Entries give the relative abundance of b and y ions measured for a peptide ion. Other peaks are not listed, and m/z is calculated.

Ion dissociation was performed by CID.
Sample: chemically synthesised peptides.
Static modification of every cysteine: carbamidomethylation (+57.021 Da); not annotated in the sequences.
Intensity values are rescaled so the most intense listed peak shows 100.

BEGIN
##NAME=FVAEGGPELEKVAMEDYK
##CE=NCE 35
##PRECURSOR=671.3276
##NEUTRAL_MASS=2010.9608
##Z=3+
932.953: 3 "y17++"
883.419: 100 "y16++"
851.903: 3 "b16++"
847.901: 11 "y15++"
783.379: 16 "y14++"
754.869: 2 "y13++"
554.246: 1 "y4+"
447.224: 2 "b4+"
318.181: 2 "b3+"
310.176: 2 "y2+"
247.144: 6 "b2+"
END

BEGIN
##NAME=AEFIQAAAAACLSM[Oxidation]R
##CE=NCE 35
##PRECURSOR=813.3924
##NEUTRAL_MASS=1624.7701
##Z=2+
1451.666: 7 "b14+"
1425.698: 1 "y13+"
1304.630: 17 "b13+"
1278.629: 3 "y12+"
1217.598: 32 "b12+"
1165.545: 33 "y11+"
1104.514: 25 "b11+"
1037.487: 45 "y10+"
966.450: 55 "y9+"
944.484: 69 "b10+"
895.412: 79 "y8+"
873.446: 72 "b9+"
824.375: 88 "y7+"
802.409: 51 "b8+"
777.874: 5 "y14++"
753.338: 100 "y6+"
731.372: 36 "b7+"
713.352: 12 "y13++"
682.301: 94 "y5+"
660.335: 27 "b6+"
639.818: 11 "y12++"
589.298: 11 "b5+"
583.276: 4 "y11++"
522.270: 24 "y4+"
461.239: 9 "b4+"
448.210: 1 "y8++"
409.186: 25 "y3+"
348.155: 14 "b3+"
322.154: 11 "y2+"
END

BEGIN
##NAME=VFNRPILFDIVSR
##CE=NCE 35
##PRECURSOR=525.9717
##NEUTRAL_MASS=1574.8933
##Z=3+
1102.604: 5 "b9+"
987.577: 3 "b8+"
849.483: 4 "y7+"
840.509: 21 "b7+"
738.920: 35 "y12++"
736.399: 30 "y6+"
727.425: 10 "b6+"
701.398: 4 "b12++"
665.385: 100 "y11++"
657.882: 5 "b11++"
608.348: 25 "b10++"
589.330: 45 "y5+"
551.806: 22 "b9++"
517.288: 3 "b4+"
494.292: 32 "b8++"
474.303: 25 "y4+"
425.245: 7 "y7++"
420.758: 40 "b7++"
368.703: 25 "y6++"
364.216: 5 "b6++"
361.187: 44 "b3+"
295.169: 1 "y5++"
262.151: 10 "y2+"
247.144: 8 "b2+"
237.655: 2 "y4++"
175.119: 1 "y1+"
END

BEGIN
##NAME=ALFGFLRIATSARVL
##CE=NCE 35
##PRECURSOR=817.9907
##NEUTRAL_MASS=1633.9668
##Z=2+
1303.784: 1 "y12+"
1248.710: 7 "b12+"
1246.763: 2 "y11+"
1177.673: 5 "b11+"
1090.641: 7 "b10+"
989.593: 12 "b9+"
986.611: 1 "y9+"
918.556: 5 "b8+"
830.509: 20 "y8+"
805.472: 8 "b7+"
782.472: 6 "y14++"
752.443: 36 "b14++"
725.930: 5 "y13++"
717.425: 29 "y7+"
702.909: 100 "b13++"
652.396: 5 "y12++"
649.371: 3 "b6+"
646.388: 12 "y6+"
624.859: 2 "b12++"
623.885: 3 "y11++"
589.340: 3 "b11++"
550.351: 3 "y10++"
545.341: 7 "y5+"
536.287: 4 "b5+"
493.809: 1 "y9++"
459.782: 1 "b8++"
458.309: 4 "y4+"
389.218: 3 "b4+"
387.271: 3 "y3+"
332.197: 1 "b3+"
END

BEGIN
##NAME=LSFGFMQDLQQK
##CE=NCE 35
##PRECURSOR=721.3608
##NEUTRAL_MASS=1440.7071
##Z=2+
1295.609: 14 "b11+"
1241.598: 7 "y10+"
1167.550: 10 "b10+"
1094.530: 31 "y9+"
1039.492: 10 "b9+"
1037.508: 17 "y8+"
926.408: 10 "b8+"
890.440: 55 "y7+"
811.381: 10 "b7+"
759.400: 34 "y6+"
683.322: 10 "b6+"
664.819: 10 "y11++"
631.341: 31 "y5+"
621.303: 100 "y10++"
552.282: 14 "b5+"
519.258: 3 "y8++"
516.314: 14 "y4+"
405.213: 3 "b4+"
403.230: 10 "y3+"
275.171: 7 "y2+"
END

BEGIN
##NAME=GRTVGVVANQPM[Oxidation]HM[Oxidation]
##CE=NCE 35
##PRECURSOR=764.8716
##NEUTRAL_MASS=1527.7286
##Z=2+
1315.613: 2 "y12+"
1226.631: 19 "b12+"
1115.497: 6 "y10+"
1079.596: 4 "b11+"
982.543: 100 "b10+"
959.407: 17 "y8+"
860.339: 21 "y7+"
854.484: 25 "b9+"
789.302: 10 "y6+"
740.441: 21 "b8+"
682.349: 40 "b13++"
675.259: 8 "y5+"
669.404: 42 "b7+"
658.310: 8 "y12++"
570.336: 25 "b6+"
547.200: 38 "y4+"
471.267: 2 "b5+"
450.148: 2 "y3+"
414.246: 4 "b4+"
303.112: 12 "y2+"
END

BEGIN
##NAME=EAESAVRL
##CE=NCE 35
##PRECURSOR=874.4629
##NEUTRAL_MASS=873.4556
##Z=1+
745.420: 79 "y7+"
743.368: 78 "b7+"
674.383: 5 "y6+"
587.267: 6 "b6+"
545.341: 100 "y5+"
488.199: 7 "b5+"
458.309: 5 "y4+"
387.271: 4 "y3+"
330.130: 2 "b3+"
288.203: 4 "y2+"
END